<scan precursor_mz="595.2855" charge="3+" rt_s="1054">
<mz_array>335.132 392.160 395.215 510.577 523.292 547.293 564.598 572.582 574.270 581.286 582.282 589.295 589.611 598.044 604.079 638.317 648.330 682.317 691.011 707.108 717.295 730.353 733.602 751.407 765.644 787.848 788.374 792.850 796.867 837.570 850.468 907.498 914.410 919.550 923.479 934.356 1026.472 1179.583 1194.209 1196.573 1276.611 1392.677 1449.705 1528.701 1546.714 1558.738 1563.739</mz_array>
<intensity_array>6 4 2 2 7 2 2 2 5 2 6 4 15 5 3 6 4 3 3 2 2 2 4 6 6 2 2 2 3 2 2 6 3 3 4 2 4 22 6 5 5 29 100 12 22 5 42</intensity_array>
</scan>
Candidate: [Carbamidomethyl]-YNGPDSGEGVLDKYGR, 0.85 / anything else, 0.15
Modifications: carbamidomethylation on the N-terminus | Theoretical neutral mass: 1782.8173 Da | Bond coverage: 9 of 15 | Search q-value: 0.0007 | From protein: Transglutaminase elicitor (P43SY_010364, A0AAD5L8X1) | Position in protein: 251-266
Fragment matches: [(1449.705, "y_14"), (1563.739, "y_15"), (1392.677, "y_13"), (1546.714, "y_15-NH3"), (589.611, "precursor-NH3+++"), (523.292, "y_4"), (335.132, "b_2"), (907.498, "y_8"), (582.282, "y_11-NH3++"), (638.317, "y_5"), (751.407, "y_6"), (392.160, "b_3"), (547.293, "y_10++"), (934.356, "b_9"), (850.468, "y_7")]

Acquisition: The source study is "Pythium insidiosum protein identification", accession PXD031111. Organism(s): Pythium sp. PV So7. Sample details: strain: Pi-S; material: cell-free culture filtrate; medium: Sabouraud dextrose broth; time: 7 days; treatment: 37 °C (body temperature). Digest: trypsin. The data come from Bruker Daltonics micrOTOF series.